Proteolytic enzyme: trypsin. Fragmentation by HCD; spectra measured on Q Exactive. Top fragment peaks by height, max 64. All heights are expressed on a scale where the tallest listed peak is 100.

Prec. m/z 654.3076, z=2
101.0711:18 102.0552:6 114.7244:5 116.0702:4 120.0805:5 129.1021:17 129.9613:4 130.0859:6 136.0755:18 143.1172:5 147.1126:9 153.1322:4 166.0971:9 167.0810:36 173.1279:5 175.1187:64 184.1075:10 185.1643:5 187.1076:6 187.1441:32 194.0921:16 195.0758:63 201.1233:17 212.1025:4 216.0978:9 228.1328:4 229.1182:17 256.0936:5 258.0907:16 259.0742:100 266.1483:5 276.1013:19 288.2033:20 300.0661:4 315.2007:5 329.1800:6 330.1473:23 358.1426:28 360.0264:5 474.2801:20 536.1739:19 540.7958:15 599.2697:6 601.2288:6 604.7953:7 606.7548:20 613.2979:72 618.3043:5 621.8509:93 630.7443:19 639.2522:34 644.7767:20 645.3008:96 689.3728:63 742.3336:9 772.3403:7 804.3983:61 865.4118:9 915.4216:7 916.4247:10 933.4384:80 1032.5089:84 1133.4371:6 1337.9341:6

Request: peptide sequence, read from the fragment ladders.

Neutral mass 1306.601 Da (precursor m/z 654.3076, 2+).

y series from the C-terminal end, starting value H2O + H+ (19.018):
y1 175.1187: +156.1009 = R
y2 288.2033: +113.0846 = L/I
y3 474.2801: +186.0768 = W
y5 689.3728: +215.0927 = possibly N + T, or Q + S
y6 804.3983: +115.0255 = D
y7 933.4384: +129.0401 = E
y8 1032.5089: +99.0705 = V
Remainder from the last y ion to MH+: 275.10 = possibly M(+15.99) + Q

That gives [275.10 Da]VED[215.0927 Da]WLR; these steps do not settle the rest. Any L could be I.

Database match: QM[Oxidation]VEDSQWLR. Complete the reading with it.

QM[Oxidation] weighs 275.094, for the gap of 275.10.
SQ weighs 215.091, for the gap of 215.0927.
Whole peptide: calculated 1306.598 Da, measured 1306.601.

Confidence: 0.99
Fragment assignments: 101.07 [a1]; 102.06 [imm. E]; 175.12 [y1]; 201.12 [int VE-CO]; 212.10 [b2-CH4SO]; 216.10 [int SQ]; 229.12 [int VE]; 258.09 [b2-H2O]; 259.07 [b2-NH3]; 276.10 [b2]; 288.20 [y2]; 358.14 [b3-NH3]; 474.28 [y3]; 601.23 [b5-H2O]; 645.30 [parent-H2O²⁺]; 689.37 [y5]; 804.40 [y6]; 915.42 [y7-H2O]; 916.42 [y7-NH3]; 933.44 [y7]; 1032.51 [y8]